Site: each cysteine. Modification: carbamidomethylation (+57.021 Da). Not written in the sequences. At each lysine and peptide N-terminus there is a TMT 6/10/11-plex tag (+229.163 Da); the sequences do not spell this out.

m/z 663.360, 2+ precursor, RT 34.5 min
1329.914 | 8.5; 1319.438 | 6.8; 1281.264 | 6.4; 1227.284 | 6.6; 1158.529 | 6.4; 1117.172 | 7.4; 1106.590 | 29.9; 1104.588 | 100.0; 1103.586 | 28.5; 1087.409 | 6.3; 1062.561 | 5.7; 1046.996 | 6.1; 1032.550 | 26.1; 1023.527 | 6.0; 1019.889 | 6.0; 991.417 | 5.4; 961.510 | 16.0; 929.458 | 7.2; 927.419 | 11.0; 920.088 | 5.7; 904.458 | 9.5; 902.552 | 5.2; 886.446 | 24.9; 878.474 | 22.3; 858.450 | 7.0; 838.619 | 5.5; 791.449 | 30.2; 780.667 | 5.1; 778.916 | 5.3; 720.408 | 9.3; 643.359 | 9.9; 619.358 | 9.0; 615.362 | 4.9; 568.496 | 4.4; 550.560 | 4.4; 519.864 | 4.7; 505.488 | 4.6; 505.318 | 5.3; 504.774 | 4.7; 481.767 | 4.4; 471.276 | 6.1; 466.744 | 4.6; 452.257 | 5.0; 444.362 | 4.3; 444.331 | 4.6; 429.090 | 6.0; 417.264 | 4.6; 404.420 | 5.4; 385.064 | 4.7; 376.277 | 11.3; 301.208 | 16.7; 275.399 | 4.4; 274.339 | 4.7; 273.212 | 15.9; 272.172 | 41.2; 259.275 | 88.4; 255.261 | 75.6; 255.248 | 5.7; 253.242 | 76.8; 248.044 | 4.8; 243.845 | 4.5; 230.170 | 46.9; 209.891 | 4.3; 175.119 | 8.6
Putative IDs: {"AM(+15.99)SATNEK": "90%"}
Modified residues: oxidation on M2
Elemental formula: C49[13C]8H98N12[15N]2O19S
Monoisotopic mass: 1324.7062 Da
Share of listed intensity explained: 24%
Bonds covered: 7 of 7
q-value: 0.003
From protein: Oligomycin sensitivity conferral protein (MGAL_10B052237, A0A8B6F8A8)
Measured neutral mass: 1324.705 Da
Residues the ladder does not order: none
Fragment ions: 376.277 y1, 505.318 y2, 619.358 y3, 720.408 y4, 791.449 y5, 878.474 y6, 301.208 b1, 961.510 y7-CH4SO, 471.276 b3-CH4SO, 643.359 b5-CH4SO, 886.446 b7-CH4SO, 273.212 a1, 230.170 intact tag

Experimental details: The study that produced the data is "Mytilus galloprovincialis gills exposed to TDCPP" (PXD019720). Sample: Mytilus galloprovincialis. The digesting enzyme was trypsin. The mass spectrometer was LTQ Orbitrap Elite.